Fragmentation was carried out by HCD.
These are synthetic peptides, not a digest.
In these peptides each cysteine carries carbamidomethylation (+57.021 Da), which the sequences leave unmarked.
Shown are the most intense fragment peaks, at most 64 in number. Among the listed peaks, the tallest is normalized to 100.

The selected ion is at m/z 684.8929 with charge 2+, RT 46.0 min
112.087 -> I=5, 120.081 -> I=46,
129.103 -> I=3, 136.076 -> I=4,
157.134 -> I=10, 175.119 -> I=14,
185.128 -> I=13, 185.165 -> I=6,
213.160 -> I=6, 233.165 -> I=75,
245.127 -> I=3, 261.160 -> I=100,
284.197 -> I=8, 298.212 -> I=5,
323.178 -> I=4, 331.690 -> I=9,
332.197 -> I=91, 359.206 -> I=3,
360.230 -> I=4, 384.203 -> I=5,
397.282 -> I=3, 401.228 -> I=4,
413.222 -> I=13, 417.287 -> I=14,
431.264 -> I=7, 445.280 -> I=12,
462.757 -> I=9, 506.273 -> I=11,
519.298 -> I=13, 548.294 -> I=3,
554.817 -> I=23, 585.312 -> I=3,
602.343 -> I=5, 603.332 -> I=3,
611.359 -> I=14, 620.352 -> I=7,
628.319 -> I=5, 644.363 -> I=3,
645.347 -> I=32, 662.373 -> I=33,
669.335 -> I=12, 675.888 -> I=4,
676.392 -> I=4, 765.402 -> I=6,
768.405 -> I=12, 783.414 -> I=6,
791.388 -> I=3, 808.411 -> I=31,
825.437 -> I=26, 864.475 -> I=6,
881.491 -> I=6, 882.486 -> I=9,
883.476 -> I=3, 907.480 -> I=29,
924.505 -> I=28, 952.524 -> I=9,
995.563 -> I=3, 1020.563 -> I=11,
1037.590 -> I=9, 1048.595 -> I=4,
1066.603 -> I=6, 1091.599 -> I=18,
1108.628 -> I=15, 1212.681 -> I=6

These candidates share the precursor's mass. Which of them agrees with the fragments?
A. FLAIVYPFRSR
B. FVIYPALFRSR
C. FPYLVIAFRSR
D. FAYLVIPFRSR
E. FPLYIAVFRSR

A
Per candidate, the matched b and y ions number 15 for A, 4 for B, 4 for C, 4 for D and 3 for E.

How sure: 99%
Annotation: 112.087: imm. R-NH3, 120.081: imm. F, 136.076: imm. Y, 157.134: internal LA-CO, 175.119: y1, 185.128: internal LA, 185.165: internal IV-CO, 213.160: internal IV, 233.165: a2, 245.127: y2-NH3, 261.160: b2, 284.197: internal AIV, 298.212: internal LAI, 323.178: y5-NH3^2, 331.690: y5^2, 332.197: b3, 397.282: internal LAIV, 401.228: y3-NH3, 413.222: y6^2, 417.287: a4, 445.280: b4, 462.757: y7^2, 519.298: y8^2, 548.294: y4-NH3, 554.817: y9^2, 611.359: y10^2, 644.363: y5-H2O, 645.347: y5-NH3, 662.373: y5, 675.888: parent-H2O^2, 676.392: parent-H2O^2 M+1, 808.411: y6-NH3, 825.437: y6, 907.480: y7-NH3, 924.505: y7, 1020.563: y8-NH3, 1037.590: y8, 1091.599: y9-NH3, 1108.628: y9